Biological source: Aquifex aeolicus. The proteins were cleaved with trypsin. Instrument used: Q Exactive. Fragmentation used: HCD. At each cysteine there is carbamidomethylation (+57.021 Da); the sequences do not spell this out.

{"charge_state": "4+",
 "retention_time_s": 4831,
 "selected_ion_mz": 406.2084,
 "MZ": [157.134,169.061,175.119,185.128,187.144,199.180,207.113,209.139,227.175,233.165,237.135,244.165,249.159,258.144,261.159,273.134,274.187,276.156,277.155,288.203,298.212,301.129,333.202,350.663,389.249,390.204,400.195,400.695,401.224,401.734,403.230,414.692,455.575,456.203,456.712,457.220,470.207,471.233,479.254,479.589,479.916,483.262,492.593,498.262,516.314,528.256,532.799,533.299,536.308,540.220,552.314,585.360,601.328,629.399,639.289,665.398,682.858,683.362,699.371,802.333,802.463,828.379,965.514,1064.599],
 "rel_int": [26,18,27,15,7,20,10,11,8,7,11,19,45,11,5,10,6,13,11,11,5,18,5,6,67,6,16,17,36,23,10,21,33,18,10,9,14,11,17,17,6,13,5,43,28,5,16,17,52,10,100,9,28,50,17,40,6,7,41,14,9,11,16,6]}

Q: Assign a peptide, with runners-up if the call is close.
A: EGAYHVYHLYTLR
Certainty: high, 99%

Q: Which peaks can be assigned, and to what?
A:
mz,ion
169.061,b2-H2O
175.119,y1
209.139,int. HV-CO
237.135,int. HV
249.159,int. LY-CO
273.134,int. YH-CO
277.155,int. LY
288.203,y2
301.129,int. YH
333.202,y5²⁺
389.249,y3
400.195,int. YHV
401.224,y9³⁺
401.734,y6²⁺
455.575,y10³⁺
470.207,b8-H2O²⁺
471.233,int. AYHV
479.254,y11³⁺
479.589,y11³⁺ isotope
483.262,y7²⁺
498.262,y12³⁺
532.799,y8²⁺
533.299,y8²⁺ isotope
540.220,b5-H2O
552.314,y4
601.328,y9²⁺
639.289,b6-H2O
665.398,y5
682.858,y10²⁺
683.362,y10²⁺ isotope
802.463,y6
965.514,y7
1064.599,y8